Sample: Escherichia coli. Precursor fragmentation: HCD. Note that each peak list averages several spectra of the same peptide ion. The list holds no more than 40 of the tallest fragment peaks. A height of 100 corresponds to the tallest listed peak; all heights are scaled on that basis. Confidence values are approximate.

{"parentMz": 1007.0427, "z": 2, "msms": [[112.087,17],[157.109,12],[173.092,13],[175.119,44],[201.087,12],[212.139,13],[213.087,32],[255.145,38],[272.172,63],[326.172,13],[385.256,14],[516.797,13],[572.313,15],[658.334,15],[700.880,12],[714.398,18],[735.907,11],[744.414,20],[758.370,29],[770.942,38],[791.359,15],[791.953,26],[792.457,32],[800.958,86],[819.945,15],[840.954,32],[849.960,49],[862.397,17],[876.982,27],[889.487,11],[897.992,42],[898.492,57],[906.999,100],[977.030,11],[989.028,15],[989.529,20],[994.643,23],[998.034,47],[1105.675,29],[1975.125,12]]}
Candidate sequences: {"AEPDIAALAELAALQLLPR + a potassium ion in place of a proton (+37.956 Da) (site open)": 0.90}
Identified fragments:
112.087 Imm-R-NH3
157.109 y1-H2O
173.092 a2
175.119 y1
201.087 b2
255.145 y2-NH3
272.172 y2
385.256 y3
849.960 y16-NH3(2+)
897.992 y17-H2O(2+)
898.492 y17-NH3(2+)
906.999 y17(2+)
994.643 y9
998.034 parent-H2O(2+)
1105.675 y10-H2O